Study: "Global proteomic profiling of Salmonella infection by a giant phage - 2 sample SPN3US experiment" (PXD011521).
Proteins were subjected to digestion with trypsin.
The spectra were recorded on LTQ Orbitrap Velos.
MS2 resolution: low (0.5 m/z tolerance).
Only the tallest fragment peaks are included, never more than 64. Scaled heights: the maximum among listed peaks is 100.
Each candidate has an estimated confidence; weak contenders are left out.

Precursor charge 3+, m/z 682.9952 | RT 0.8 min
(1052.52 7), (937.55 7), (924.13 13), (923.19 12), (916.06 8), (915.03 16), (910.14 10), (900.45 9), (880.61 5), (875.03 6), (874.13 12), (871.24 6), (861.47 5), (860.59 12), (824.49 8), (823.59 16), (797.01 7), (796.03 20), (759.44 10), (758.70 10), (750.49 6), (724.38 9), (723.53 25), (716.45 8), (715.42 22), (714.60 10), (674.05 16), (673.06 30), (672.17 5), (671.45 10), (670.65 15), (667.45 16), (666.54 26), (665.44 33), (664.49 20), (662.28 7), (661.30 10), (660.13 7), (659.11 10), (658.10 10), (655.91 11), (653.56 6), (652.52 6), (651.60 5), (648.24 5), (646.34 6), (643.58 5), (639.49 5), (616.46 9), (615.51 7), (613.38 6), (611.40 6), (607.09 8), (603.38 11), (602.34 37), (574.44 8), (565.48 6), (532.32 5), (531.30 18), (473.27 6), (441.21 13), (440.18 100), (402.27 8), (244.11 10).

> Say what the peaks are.
402.27	y_3 +NLR
531.30	y_4 +E
602.34	y_5 +A
715.42	y_6 +L
900.45	y_8 +GQ
613.38	b_5
574.44	b_10 2+
723.53	b_13 2+ +GQL
823.59	b_15 2+ +AE
532.32	y_4 13C
603.38	y_5 13C
716.45	y_6 13C

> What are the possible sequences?
RIDVEGSNEM(ox)GQLAENLR (0.99)

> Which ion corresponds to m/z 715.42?
The signal at m/z 715.42 is annotated y_6: the last 6 residues (LAENLR), charge 1+.

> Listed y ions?
y3, y4, y5, y6 and y8.